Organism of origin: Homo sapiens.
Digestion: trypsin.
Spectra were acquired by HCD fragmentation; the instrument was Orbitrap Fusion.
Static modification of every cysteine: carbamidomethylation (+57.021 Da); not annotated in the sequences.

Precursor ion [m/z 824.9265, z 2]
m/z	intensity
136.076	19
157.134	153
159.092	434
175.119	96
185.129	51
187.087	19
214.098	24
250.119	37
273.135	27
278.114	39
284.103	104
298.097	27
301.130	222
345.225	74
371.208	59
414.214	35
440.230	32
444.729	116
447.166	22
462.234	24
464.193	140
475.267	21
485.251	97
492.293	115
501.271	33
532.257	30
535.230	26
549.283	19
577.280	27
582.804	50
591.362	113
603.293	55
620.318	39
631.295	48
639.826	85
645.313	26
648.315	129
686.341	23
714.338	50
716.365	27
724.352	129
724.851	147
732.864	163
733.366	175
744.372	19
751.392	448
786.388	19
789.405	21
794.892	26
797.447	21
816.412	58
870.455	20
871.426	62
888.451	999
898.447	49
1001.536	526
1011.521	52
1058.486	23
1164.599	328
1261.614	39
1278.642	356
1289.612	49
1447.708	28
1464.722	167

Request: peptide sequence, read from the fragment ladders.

From precursor m/z 824.9265 and charge 2+, the neutral mass comes to 1647.838 Da.

From a start of water plus a proton (19.018), the y ions read from the C-terminal end:
y1 175.119: +156.101 = R
y3 345.225: +170.106 = a gap, perhaps A + V, or G + L/I
y4 492.293: +147.068 = F
y5 591.362: +99.069 = V
y6 751.392: +160.030 = C(+57.02)
y7 888.451: +137.059 = H
y8 1001.536: +113.085 = L/I
y9 1164.599: +163.063 = Y
y10 1278.642: +114.043 = N
y11 1464.722: +186.080 = W
Intact peptide (MH+) less the final y ion: 184.12 = a gap, perhaps A + L/I

Reading from the N-terminal end, the b series starts at a proton (1.007):
b2 185.129: +184.122 = a gap, perhaps A + L/I
b3 371.208: +186.079 = W
b4 485.251: +114.043 = N
b5 648.315: +163.064 = Y
b? 1058.486: +410.171 = a gap of unknown composition

Together the steps give [gap 184.122]WNYLHCVF[gap 170.106]R, with each open stretch written as its mass. Mass does not tell L from I, so L stands for either.

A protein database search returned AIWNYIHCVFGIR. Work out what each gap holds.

184.122: AI, 184.121 by calculation
170.106: GI, 170.106 by calculation
Calculated mass 1647.834 Da; observed 1647.838 Da.

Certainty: 99%
Peak labels: y7 at 888.451; y8 at 1001.536; y6 at 751.392; imm. W at 159.092; y10 at 1278.642; y9 at 1164.599; int WN at 301.130; y11++ isotope at 733.366; y11 at 1464.722; y11++ at 732.864; a2 at 157.134; y11-NH3++ isotope at 724.851; int WNY at 464.193; y11-NH3++ at 724.352; b5 at 648.315; y7++ at 444.729; y4 at 492.293; y5 at 591.362; b4 at 485.251; y1 at 175.119; y10++ at 639.826; y3 at 345.225; y7-NH3 at 871.426; b3 at 371.208; p-NH3++ at 816.412; b2 at 185.129; y9++ at 582.804; int NY at 278.114; y10-NH3 at 1261.614; a5 at 620.318; int NY-CO at 250.119; int IWN at 414.214; y8++ at 501.271; int IWNY at 577.280; int WN-CO at 273.135; int HC at 298.097; b8 at 1058.486; y12++ at 789.405; y4-NH3 at 475.267; imm. Y at 136.076; b6-NH3 at 744.372